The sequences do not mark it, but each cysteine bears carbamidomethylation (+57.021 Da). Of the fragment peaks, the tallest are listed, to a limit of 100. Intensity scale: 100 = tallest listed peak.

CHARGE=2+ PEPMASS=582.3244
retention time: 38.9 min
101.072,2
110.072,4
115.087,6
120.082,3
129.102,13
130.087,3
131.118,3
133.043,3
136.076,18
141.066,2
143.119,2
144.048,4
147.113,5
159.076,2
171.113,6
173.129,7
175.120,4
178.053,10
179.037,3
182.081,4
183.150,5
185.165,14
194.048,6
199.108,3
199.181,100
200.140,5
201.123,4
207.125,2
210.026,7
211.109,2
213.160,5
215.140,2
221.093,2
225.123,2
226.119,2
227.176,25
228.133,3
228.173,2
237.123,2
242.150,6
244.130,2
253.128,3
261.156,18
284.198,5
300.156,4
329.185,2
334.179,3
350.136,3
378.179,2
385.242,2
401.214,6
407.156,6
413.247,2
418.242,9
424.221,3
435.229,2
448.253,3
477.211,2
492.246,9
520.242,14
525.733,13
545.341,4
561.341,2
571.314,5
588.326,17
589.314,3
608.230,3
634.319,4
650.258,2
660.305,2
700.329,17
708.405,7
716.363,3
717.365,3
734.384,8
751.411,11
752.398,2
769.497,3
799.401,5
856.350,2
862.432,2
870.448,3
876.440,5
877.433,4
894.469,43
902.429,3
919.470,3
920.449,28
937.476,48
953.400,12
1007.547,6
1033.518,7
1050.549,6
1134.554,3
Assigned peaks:
147.113 → y1
261.156 → y2
418.242 → y3
751.411 → y6
937.476 → y8
1050.549 → y9
227.176 → b2
284.198 → b3
129.102 → y1-H2O
130.087 → y1-NH3
244.130 → y2-NH3
401.214 → y3-NH3
571.314 → y5-NH3
734.384 → y6-NH3
919.470 → y8-H2O
920.449 → y8-NH3
199.181 → a2
143.119 → int. IG-CO
171.113 → int. IG
221.093 → int. YG
300.156 → int. IGE
334.179 → int. YGL
350.136 → int. GEY
407.156 → int. GEYG
136.076 → immonium Y
Best match: IIGEYGLR(cit)NK
P(correct): 0.65
Lower-ranked matches: LIGEYGLR(cit)NK, probability 0.25

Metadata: Enzymatic digestion was performed using trypsin. Spectra were recorded on Q Exactive using HCD fragmentation.